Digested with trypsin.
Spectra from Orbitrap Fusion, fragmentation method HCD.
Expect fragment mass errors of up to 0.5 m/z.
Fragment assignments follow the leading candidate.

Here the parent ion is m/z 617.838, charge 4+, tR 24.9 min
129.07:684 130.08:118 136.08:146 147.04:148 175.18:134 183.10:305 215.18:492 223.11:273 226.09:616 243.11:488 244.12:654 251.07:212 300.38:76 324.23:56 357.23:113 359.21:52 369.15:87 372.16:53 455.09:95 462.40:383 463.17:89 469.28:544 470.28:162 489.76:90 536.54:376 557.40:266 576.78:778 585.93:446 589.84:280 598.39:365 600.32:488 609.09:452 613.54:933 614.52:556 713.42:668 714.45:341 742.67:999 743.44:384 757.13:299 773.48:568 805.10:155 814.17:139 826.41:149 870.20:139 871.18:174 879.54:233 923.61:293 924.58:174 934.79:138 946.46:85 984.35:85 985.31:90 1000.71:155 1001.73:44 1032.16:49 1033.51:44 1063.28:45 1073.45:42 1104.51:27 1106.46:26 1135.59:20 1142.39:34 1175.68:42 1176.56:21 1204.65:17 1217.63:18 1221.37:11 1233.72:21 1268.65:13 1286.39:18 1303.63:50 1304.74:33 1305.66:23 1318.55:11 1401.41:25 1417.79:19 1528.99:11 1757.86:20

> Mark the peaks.
y1-H2O: 129.07
y1: 147.04
a2: 215.18
y2-H2O: 226.09
b2: 243.11
y2: 244.12
y6^2: 357.23
y3: 372.16
y8^2: 462.40
y4: 469.28
y4 iso1: 470.28
y14^3: 536.54
b15^3: 585.93
y5: 600.32
b10^2: 609.09
parent-H2O^4: 613.54
y6: 713.42
y6 iso1: 714.45
b19^3 or y19^3: 742.67
b13^2: 773.48
y7: 826.41
y8: 923.61
y8 iso1: 924.58
y16^2 or b16^2: 934.79
b17^2: 1000.71
y18^2: 1063.28
b10: 1217.63
y11-H2O: 1233.72
b12: 1417.79

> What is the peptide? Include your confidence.
LETEKMEERAEAKPILMPKPK
ID confidence: 99%

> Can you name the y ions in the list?
y1, y2, y3, y4, y5, y6, y7, y8, y14 and y18.

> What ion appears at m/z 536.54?
For m/z 536.54, the assignment is y14^3: the last 14 residues (ERAEAKPILMPKPK), charge 3+.

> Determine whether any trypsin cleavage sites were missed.
It contains 2, located after K5 and R9.